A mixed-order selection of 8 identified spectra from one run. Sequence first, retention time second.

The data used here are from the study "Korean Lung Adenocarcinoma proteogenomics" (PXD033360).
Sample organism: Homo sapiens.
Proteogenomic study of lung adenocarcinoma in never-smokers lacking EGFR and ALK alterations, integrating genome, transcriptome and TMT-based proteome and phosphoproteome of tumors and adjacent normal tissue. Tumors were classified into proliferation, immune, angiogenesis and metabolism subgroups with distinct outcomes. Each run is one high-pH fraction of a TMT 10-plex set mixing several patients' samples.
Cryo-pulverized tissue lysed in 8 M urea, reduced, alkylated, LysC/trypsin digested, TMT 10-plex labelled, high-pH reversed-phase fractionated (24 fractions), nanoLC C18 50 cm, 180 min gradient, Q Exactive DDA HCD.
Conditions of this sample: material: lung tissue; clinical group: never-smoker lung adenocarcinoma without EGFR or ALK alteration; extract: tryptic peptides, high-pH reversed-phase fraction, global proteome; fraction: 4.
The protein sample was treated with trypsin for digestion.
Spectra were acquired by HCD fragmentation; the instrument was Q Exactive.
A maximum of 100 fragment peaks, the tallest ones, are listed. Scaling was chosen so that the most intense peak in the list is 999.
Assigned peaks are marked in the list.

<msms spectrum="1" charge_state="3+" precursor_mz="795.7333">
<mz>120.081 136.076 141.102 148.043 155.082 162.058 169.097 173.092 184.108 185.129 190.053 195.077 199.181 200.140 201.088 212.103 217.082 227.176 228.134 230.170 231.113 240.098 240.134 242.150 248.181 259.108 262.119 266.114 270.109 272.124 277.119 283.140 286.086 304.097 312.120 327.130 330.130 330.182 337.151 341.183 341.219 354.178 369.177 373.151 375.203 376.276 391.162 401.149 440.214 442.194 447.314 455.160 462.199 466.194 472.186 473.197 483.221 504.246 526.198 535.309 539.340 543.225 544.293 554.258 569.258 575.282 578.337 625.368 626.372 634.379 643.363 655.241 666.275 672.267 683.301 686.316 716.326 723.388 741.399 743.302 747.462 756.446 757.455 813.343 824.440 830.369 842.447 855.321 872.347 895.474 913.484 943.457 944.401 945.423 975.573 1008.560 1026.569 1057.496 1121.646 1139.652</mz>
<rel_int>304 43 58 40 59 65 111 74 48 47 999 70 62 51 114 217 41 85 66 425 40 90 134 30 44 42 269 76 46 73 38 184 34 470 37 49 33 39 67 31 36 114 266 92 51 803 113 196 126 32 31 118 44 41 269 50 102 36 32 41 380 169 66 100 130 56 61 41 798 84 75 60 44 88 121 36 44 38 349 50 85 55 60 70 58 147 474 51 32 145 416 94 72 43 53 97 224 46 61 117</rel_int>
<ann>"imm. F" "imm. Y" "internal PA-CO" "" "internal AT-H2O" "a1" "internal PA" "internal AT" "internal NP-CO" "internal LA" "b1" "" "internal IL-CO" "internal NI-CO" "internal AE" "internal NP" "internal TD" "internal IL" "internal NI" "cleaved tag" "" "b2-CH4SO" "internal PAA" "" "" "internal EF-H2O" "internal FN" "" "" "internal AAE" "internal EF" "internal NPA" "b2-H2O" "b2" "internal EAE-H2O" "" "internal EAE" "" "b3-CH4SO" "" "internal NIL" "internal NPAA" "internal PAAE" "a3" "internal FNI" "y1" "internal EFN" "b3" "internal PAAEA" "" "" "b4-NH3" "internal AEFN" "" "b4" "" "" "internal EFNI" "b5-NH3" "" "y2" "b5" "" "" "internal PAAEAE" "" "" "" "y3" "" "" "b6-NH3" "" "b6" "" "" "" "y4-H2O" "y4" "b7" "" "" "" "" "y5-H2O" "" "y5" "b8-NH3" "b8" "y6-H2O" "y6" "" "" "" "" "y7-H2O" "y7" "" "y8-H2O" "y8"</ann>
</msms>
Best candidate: [Acetyl]-M[Oxidation]NPAAEAEFNILLATDSYK[TMT6plex] [99%]
Eluted at 180.2 min

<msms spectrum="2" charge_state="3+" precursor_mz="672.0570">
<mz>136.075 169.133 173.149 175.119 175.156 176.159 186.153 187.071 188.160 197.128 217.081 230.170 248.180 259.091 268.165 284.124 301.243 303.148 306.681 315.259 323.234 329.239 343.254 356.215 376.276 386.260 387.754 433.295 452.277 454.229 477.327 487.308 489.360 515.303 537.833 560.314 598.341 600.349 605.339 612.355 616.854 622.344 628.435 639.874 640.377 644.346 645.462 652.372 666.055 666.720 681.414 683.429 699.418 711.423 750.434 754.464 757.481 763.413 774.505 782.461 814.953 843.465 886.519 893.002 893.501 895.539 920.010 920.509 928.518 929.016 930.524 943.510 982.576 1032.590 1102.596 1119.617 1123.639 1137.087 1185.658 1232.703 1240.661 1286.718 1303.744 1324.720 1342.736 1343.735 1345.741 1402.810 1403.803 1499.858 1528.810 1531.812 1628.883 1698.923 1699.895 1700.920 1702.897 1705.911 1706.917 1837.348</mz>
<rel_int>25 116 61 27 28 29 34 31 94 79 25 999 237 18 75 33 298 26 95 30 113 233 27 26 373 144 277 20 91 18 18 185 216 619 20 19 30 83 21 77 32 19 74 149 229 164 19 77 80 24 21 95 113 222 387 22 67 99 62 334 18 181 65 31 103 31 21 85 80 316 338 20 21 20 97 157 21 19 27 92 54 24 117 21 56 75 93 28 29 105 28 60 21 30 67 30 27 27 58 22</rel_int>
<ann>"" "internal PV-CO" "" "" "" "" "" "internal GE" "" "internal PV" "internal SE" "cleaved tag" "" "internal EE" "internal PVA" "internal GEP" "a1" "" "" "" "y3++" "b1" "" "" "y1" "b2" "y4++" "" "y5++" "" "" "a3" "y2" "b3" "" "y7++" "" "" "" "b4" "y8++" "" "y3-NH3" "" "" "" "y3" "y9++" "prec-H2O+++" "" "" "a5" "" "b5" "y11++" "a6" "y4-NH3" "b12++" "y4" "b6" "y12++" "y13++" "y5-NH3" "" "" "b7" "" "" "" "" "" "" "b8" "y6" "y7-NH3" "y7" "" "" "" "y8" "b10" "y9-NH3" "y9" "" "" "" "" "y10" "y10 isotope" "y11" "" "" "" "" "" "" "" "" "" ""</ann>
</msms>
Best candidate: [TMT6plex]-VGEPVALSEEERLK[TMT6plex] [99%]
Eluted at 127.3 min

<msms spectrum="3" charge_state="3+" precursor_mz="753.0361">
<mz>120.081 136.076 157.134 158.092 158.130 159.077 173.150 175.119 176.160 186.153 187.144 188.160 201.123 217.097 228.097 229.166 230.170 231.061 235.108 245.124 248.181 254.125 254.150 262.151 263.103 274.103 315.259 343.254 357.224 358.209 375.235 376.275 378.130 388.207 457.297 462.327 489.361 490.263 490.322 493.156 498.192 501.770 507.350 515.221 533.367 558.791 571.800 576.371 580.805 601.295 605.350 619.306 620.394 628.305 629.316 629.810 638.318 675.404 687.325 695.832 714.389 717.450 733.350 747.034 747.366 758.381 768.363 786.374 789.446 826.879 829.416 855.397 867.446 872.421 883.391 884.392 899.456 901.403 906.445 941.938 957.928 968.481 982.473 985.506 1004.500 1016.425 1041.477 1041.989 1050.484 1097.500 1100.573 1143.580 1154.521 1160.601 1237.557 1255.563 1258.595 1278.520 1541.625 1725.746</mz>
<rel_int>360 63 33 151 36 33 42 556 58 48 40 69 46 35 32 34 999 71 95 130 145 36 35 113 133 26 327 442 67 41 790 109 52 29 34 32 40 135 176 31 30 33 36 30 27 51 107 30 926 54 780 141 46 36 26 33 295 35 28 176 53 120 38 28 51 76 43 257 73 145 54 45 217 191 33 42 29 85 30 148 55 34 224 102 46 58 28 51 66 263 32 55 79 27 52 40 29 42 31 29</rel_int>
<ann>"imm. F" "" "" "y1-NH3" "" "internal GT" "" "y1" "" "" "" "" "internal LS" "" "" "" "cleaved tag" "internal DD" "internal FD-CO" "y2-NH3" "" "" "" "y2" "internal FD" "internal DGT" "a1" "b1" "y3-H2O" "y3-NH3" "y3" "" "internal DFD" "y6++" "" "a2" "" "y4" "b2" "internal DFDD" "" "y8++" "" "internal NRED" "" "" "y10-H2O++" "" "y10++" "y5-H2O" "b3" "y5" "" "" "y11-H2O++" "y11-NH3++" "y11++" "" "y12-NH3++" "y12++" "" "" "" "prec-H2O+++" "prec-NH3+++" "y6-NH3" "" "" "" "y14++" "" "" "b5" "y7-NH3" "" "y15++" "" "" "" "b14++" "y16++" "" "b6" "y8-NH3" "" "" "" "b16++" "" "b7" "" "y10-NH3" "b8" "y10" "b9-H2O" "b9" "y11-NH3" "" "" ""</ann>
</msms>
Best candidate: [TMT6plex]-IFDFDDDGTLNREDLSR [99%]
Eluted at 155.4 min

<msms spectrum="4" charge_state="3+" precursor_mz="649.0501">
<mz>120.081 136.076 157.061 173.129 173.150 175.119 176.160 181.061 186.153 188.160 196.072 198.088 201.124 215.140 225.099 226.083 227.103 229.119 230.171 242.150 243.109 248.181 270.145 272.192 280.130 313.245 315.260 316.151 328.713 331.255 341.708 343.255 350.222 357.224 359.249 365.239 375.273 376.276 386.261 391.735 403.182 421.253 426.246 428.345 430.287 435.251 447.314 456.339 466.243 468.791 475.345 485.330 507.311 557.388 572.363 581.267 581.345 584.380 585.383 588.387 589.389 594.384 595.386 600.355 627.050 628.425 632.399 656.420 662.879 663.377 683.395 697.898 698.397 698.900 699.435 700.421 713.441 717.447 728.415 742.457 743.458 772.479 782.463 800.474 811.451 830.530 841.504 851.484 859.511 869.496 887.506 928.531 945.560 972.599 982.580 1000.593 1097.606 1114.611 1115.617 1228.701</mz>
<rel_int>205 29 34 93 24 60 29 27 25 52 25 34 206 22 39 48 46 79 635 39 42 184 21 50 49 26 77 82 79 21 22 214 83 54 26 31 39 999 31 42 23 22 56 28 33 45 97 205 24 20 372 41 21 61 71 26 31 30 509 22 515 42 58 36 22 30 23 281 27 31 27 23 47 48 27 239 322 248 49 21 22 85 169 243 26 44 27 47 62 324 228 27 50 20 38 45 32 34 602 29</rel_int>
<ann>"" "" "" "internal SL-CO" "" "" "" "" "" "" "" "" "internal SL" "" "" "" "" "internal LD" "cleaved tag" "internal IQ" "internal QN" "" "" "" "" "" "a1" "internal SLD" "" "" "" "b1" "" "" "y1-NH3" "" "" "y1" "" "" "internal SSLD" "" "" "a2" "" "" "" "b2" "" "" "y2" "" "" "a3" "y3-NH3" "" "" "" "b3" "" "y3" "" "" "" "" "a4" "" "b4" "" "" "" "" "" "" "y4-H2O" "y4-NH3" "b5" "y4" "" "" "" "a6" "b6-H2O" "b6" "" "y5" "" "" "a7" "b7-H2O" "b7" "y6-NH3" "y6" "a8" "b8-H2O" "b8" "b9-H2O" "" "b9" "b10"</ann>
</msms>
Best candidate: [TMT6plex]-LLEAGSSLDIQNVK[TMT6plex] [99%]
Eluted at 156.3 min

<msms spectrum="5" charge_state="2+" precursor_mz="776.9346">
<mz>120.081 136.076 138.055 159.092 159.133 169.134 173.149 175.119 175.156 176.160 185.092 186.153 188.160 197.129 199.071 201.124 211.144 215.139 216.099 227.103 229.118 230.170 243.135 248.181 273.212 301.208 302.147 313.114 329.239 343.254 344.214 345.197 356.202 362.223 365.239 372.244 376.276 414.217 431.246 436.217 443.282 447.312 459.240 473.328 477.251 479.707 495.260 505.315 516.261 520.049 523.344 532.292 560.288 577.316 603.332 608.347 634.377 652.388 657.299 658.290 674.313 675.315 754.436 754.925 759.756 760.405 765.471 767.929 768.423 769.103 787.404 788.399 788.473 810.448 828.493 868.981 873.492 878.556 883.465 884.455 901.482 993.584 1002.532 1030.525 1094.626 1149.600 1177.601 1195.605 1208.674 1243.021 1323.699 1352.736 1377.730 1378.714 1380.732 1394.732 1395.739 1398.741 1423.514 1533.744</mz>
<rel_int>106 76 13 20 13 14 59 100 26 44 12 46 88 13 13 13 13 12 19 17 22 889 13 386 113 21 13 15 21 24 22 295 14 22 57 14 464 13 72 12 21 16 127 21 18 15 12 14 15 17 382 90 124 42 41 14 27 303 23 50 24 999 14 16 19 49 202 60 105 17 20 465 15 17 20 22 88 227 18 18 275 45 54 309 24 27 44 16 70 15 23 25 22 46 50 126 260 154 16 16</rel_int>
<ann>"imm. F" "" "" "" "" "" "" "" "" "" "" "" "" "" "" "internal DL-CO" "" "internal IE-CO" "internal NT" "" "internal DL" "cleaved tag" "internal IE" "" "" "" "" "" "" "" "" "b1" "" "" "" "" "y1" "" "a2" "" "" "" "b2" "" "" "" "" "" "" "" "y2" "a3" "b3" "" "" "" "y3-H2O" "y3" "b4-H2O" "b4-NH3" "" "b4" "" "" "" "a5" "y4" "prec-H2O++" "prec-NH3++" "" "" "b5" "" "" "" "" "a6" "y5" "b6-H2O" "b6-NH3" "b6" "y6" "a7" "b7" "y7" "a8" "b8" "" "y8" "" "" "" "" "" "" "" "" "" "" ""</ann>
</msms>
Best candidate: [TMT6plex]-DNTDLIEFK[TMT6plex] [99%]
Eluted at 147.9 min

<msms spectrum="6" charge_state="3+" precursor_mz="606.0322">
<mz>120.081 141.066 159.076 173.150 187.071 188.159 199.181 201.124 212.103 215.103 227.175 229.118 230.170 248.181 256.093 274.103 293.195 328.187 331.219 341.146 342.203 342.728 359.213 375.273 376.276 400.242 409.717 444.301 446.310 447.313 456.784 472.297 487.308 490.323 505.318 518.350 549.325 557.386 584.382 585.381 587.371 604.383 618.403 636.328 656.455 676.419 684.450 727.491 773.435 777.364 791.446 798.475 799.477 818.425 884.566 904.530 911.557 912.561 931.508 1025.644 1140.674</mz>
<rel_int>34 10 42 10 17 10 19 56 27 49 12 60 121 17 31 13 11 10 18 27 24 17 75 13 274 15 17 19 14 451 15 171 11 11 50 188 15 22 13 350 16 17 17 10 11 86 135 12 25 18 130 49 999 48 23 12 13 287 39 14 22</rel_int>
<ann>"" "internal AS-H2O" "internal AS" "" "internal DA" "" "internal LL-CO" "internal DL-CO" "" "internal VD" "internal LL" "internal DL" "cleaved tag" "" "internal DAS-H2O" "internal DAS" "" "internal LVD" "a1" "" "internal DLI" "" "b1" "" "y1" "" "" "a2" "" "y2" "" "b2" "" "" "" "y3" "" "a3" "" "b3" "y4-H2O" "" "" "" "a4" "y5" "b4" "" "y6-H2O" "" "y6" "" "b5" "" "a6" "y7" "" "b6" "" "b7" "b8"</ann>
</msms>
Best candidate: [TMT6plex]-ELLVDLIDASAAK[TMT6plex] [99%]
Eluted at 176.5 min

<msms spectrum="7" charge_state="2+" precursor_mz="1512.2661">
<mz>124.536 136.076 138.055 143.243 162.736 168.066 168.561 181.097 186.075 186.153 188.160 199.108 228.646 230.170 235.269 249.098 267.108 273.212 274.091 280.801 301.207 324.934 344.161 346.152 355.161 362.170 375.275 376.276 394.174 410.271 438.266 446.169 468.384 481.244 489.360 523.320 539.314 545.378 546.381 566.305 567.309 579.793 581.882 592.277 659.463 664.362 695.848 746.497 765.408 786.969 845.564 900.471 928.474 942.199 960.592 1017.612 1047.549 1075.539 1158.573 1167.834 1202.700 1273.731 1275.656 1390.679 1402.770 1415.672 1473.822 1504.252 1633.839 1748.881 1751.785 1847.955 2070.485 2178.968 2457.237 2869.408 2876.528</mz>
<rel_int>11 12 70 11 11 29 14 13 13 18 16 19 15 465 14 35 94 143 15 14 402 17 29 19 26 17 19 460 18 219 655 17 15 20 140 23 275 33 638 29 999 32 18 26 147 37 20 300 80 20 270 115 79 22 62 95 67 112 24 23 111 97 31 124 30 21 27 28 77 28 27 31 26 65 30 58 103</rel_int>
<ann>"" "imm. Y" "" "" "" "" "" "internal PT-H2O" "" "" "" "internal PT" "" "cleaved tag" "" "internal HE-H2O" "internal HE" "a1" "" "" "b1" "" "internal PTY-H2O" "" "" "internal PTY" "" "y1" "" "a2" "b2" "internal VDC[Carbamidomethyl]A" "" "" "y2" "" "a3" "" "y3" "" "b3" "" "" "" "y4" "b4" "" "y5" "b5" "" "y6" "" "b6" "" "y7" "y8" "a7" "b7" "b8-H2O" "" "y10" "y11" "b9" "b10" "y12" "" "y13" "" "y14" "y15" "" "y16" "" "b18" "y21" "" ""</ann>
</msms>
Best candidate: [TMT6plex]-AHEPTYFTVDC[Carbamidomethyl]AEAGQGDVSIGIK[TMT6plex] [99%]
Eluted at 146.2 min

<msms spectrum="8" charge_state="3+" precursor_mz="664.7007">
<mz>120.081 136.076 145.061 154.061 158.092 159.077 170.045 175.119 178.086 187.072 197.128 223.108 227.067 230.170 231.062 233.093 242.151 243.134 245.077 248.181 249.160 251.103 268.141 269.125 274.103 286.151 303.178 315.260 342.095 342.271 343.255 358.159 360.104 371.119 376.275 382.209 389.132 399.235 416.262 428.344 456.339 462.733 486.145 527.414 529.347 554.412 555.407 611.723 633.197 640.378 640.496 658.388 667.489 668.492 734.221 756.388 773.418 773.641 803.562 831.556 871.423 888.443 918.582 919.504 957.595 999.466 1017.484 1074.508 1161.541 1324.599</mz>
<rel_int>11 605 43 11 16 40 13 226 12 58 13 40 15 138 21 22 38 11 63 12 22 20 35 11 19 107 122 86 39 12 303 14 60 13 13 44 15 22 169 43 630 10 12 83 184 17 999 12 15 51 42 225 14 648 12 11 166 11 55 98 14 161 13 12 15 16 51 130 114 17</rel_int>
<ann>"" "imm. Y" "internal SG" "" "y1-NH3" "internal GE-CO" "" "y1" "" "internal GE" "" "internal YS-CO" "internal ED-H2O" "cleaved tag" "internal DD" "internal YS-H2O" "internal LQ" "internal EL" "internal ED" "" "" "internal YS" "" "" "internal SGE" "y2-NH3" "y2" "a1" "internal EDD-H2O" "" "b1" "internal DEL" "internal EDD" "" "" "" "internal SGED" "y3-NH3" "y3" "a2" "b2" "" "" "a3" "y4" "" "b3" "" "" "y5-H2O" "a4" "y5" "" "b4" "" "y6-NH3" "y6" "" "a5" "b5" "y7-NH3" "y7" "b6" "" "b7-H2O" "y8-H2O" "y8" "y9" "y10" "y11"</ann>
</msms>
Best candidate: [TMT6plex]-LLVLYSGEDDELLQR [99%]
Eluted at 169.6 min